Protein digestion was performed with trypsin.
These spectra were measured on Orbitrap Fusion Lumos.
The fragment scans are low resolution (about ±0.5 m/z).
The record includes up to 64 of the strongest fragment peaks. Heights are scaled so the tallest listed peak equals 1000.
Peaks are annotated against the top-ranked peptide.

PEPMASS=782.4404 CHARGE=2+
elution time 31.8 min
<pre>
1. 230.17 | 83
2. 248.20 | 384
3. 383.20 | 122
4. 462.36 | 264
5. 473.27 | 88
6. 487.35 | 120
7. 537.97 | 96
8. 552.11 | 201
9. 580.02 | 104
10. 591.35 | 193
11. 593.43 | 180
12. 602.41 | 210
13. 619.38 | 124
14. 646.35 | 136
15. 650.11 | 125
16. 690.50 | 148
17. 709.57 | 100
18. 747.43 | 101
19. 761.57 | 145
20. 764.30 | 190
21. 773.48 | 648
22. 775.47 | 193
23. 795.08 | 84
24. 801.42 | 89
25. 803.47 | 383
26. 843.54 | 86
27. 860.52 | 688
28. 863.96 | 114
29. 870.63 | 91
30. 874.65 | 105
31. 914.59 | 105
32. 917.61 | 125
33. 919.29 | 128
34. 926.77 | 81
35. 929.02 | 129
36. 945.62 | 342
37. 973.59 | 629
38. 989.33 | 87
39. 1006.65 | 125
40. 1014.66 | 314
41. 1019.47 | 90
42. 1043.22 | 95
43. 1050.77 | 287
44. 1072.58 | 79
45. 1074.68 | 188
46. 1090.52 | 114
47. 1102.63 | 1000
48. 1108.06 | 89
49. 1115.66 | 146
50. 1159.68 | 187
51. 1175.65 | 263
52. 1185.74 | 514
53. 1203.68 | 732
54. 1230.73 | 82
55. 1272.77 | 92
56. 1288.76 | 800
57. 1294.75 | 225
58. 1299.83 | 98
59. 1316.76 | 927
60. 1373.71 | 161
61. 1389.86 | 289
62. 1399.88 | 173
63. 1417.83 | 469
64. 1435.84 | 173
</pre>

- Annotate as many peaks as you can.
  248.20 = y2 +TK, 462.36 = y4 +TL, 591.35 = y5 +E, 761.57 = y7 +GI, 874.65 = y8 +I, 945.62 = y9 +A, 1074.68 = y10 +E, 537.97 = y10++, 1294.75 = y12 +YG, 619.38 = b5, 690.50 = b6 +A, 803.47 = b7 +I, 860.52 = b8 +G, 973.59 = b9 +I, 487.35 = b9++, 1102.63 = b10 +E, 1203.68 = b11 +T, 1316.76 = b12 +L, 1417.83 = b13 +T, 709.57 = b13++, 230.17 = y2-H2O, 473.27 = b4-NH3, 843.54 = b8-NH3, 1185.74 = b11-H2O, 1299.83 = b12-NH3, 1399.88 = b13-H2O, 775.47 = a7, 1175.65 = a11, 1389.86 = a13, 602.41 = b5-NH3 or b11++, 773.48 = precursor-H2O++

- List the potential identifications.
  LRYGEAIGIETLTK (0.99)

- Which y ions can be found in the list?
  y2, y4, y5, y7, y8, y9, y10 and y12.

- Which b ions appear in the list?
  b5, b6, b7, b8, b9, b10, b11, b12 and b13.